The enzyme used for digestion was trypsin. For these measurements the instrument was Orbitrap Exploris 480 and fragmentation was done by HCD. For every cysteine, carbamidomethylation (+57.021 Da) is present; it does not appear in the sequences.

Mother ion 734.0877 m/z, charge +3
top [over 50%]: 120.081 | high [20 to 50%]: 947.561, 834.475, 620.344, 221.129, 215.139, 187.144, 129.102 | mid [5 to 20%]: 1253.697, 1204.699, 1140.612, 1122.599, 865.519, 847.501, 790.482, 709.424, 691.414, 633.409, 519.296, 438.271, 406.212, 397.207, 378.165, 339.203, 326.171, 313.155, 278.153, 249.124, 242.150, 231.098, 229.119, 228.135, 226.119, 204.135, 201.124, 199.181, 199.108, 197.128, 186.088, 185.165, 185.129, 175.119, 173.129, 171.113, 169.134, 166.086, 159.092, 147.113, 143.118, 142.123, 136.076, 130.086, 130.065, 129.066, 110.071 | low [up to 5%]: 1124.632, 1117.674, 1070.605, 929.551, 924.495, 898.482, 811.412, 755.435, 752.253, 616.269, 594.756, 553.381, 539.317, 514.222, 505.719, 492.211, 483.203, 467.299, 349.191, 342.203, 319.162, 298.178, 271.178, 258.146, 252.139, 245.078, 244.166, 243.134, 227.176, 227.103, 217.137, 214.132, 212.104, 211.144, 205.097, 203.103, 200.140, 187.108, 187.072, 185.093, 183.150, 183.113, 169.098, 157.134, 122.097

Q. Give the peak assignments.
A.
147.113: y1
278.153: y2
349.191: y3
406.212: y4
519.296: y5
620.344: y6
834.475: y8
947.561: y9
1117.674: y11
1204.699: y12
243.134: b2
709.424: b6
865.519: b8
1140.612: b11
1253.697: b12
129.102: y1-H2O
130.086: y1-NH3
929.551: y9-H2O
691.414: b6-H2O
790.482: b7-H2O
847.501: b8-H2O
1122.599: b11-H2O
215.139: a2
242.150: int(LGA)
258.146: int(SGL)
339.203: int(PQI)
438.271: int(PQIV)
467.299: int(IKPQ)

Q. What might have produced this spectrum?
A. EIKPQIVGMSGLLTLTLGAMK (0.99)

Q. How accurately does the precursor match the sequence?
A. Theoretical m/z = 734.0863, thus error = +1.9 ppm.